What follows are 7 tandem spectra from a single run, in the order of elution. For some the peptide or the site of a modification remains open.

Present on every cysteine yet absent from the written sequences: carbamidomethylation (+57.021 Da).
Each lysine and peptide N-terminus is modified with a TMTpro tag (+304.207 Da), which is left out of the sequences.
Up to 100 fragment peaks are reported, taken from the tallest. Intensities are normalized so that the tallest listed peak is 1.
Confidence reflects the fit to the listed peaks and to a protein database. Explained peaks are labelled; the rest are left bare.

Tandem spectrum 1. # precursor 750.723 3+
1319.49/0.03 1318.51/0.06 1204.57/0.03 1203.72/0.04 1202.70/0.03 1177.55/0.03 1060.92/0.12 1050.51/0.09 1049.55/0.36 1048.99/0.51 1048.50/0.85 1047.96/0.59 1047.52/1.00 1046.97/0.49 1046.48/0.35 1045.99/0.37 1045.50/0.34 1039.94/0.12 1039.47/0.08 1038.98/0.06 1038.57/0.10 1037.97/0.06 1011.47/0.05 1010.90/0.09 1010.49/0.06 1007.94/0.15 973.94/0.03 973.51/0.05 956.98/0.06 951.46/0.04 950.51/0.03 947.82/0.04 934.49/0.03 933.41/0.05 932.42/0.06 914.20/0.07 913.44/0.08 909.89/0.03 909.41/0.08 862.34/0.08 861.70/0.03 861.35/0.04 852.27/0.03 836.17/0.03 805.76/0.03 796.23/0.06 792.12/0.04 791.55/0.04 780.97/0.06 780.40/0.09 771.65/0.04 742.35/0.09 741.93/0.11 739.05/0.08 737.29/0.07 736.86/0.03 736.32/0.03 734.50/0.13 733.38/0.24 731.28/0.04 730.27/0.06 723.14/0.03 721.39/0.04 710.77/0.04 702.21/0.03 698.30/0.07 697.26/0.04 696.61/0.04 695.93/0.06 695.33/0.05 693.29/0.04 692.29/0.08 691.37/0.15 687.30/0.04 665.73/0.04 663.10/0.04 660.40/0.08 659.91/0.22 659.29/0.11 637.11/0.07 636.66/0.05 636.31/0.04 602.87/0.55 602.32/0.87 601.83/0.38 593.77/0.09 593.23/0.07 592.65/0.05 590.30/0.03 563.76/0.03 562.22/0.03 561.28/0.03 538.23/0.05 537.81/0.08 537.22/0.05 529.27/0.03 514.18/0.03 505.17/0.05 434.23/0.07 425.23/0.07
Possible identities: unidentified
Measured neutral mass: 2249.147 Da

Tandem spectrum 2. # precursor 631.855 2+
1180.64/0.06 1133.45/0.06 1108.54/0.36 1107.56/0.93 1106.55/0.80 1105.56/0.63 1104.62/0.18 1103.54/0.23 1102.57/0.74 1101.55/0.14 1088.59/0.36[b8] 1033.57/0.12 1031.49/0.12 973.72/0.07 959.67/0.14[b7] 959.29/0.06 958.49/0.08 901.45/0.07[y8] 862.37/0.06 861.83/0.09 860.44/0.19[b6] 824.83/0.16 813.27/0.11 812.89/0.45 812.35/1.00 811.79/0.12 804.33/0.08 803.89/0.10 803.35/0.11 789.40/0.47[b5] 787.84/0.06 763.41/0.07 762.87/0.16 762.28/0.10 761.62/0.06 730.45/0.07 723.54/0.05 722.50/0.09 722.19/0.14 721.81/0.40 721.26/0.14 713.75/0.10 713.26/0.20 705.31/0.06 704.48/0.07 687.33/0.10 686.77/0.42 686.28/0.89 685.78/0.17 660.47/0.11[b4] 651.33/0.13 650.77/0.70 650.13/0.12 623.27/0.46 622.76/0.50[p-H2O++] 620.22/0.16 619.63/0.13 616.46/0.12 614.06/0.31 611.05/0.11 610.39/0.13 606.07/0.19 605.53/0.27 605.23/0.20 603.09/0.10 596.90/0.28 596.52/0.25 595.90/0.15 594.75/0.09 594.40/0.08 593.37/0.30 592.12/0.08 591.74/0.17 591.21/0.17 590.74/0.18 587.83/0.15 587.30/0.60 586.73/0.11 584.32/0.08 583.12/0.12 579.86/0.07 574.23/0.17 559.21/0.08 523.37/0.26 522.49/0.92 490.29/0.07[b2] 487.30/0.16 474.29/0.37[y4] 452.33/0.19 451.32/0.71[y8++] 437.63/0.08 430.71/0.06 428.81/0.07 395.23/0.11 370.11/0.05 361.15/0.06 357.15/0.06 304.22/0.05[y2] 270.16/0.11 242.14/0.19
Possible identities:
1) GQGIEAVER (prob. 80%)
Measured neutral mass: 1261.695 Da

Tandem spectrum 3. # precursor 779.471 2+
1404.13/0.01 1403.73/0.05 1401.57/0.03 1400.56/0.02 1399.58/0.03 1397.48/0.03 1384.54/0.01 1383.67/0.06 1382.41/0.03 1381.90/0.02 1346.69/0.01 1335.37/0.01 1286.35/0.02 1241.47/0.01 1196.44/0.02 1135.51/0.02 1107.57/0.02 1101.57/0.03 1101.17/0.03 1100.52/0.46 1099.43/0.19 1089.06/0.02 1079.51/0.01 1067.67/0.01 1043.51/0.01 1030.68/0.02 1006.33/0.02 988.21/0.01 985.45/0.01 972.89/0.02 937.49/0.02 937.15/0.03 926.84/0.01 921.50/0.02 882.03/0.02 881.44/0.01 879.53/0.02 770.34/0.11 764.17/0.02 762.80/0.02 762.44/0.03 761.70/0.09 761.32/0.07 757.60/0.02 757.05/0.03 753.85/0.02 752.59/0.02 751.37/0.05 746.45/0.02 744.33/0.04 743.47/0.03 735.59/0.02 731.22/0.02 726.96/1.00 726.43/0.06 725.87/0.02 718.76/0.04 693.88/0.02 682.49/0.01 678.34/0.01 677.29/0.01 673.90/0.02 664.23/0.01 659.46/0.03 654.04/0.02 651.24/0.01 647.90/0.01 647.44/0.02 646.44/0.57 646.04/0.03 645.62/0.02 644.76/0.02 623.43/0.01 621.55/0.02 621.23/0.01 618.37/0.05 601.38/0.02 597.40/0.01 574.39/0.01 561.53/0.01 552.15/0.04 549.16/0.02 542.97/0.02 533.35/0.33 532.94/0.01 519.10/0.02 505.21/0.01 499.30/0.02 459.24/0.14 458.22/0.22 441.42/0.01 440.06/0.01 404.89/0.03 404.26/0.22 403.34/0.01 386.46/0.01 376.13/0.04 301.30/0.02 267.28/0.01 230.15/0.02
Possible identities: unidentified
Measured neutral mass: 1556.927 Da

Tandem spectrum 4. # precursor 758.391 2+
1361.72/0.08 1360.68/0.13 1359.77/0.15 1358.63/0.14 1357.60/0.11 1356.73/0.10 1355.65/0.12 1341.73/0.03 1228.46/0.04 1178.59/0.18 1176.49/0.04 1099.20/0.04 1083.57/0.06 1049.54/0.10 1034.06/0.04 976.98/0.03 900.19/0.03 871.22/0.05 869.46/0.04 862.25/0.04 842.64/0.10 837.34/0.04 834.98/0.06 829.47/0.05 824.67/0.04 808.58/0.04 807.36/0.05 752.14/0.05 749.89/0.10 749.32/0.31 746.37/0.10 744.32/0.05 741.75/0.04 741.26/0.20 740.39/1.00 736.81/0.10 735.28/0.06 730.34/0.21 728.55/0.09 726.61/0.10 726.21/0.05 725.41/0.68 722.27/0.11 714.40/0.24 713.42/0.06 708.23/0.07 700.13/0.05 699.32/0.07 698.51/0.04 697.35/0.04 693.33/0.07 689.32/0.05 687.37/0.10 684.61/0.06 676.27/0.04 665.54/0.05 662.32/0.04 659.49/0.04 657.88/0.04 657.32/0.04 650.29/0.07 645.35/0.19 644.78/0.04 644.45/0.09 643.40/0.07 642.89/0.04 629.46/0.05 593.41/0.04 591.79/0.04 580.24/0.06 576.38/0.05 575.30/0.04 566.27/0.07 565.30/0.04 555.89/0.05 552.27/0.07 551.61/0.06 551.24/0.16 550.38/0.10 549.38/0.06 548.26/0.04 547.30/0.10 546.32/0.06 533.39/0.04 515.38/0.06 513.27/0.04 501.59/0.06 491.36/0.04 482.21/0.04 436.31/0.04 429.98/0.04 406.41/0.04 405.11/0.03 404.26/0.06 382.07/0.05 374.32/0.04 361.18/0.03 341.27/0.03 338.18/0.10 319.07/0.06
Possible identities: unidentified
Measured neutral mass: 1514.767 Da

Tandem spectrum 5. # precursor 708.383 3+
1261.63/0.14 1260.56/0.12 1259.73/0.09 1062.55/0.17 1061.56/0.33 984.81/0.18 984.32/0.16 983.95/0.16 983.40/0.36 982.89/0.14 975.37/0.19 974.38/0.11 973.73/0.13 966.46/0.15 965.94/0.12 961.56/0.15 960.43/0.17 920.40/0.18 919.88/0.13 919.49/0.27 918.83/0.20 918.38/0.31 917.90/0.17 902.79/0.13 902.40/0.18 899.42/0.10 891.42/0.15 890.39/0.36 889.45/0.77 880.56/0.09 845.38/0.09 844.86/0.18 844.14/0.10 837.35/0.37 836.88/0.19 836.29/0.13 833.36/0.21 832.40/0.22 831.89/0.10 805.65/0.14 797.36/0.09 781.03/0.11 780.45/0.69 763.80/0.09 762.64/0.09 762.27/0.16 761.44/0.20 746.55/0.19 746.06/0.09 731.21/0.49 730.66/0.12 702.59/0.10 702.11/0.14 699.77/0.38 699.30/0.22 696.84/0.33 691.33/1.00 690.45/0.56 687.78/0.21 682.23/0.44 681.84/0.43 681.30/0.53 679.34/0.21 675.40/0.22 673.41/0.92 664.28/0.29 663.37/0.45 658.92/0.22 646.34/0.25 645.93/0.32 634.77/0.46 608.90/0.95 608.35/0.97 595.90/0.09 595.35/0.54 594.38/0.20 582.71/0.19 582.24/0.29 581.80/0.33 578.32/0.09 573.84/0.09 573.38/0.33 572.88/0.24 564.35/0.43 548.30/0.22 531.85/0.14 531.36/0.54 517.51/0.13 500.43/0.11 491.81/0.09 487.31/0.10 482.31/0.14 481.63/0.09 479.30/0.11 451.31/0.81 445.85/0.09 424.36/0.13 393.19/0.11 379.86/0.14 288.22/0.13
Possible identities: no reliable match
Measured neutral mass: 2122.127 Da

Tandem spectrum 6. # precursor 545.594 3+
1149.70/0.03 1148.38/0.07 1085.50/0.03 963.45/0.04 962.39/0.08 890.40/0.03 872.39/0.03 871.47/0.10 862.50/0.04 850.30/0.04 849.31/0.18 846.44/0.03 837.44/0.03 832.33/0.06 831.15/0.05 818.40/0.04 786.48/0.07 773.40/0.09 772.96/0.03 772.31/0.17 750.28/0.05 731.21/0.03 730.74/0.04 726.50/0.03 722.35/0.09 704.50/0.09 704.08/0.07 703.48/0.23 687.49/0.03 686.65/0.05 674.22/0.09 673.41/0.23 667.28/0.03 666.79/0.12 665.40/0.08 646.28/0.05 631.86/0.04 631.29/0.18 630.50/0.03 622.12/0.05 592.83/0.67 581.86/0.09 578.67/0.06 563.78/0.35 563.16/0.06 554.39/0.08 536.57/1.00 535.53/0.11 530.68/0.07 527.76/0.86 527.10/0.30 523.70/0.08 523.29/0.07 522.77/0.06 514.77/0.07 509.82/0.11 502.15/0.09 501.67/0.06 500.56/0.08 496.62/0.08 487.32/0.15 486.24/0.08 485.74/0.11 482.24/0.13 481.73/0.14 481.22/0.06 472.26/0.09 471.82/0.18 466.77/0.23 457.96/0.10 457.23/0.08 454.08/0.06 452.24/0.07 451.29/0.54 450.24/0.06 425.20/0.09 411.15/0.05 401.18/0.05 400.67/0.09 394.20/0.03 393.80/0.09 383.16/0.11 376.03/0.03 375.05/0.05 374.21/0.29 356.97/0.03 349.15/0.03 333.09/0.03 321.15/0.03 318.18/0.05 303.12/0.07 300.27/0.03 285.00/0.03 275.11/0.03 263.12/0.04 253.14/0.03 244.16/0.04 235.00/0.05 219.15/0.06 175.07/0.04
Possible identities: not identified
Measured neutral mass: 1633.760 Da

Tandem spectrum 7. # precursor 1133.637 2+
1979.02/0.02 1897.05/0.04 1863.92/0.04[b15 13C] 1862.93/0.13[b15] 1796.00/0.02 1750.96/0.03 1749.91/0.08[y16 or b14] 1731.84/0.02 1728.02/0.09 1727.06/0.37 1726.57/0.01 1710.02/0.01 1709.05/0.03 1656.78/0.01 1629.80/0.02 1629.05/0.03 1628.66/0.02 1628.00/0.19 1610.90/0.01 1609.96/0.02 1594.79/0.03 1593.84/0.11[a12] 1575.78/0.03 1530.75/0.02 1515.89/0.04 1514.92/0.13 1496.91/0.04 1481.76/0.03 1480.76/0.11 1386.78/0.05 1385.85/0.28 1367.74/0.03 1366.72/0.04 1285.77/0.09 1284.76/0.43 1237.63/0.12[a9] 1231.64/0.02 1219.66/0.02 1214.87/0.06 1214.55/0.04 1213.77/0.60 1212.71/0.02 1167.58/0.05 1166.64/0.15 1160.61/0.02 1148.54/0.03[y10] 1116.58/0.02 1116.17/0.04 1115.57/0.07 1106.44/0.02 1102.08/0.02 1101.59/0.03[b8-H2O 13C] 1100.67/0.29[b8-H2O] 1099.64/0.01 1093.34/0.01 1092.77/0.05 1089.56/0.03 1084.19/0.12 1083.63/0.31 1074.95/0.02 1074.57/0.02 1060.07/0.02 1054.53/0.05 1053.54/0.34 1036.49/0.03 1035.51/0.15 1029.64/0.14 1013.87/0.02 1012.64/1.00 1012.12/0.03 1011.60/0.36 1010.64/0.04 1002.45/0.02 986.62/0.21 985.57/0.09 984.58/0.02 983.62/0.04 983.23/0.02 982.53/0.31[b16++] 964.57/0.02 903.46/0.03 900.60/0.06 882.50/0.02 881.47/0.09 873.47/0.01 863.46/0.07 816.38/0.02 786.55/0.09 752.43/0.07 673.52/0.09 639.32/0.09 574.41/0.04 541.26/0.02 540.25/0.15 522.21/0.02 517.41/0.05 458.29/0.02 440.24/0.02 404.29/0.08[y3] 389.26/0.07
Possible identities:
1) LVGSLLACFREAAGLTQR (prob. 40%)
Measured neutral mass: 2265.259 Da

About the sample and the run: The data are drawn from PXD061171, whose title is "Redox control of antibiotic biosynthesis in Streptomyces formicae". organism=Streptomyces formicae. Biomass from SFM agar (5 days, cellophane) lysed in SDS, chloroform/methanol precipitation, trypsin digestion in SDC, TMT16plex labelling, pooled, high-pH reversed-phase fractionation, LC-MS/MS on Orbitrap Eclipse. Experimental condition: material: whole-cell biomass; medium: SFM agar; time: 5 days growth. Peptides were produced with trypsin as the protease. The peptide ions were fragmented by CID; the mass spectrometer was Orbitrap Eclipse. Fragment masses are of low resolution, good to about 0.5 m/z.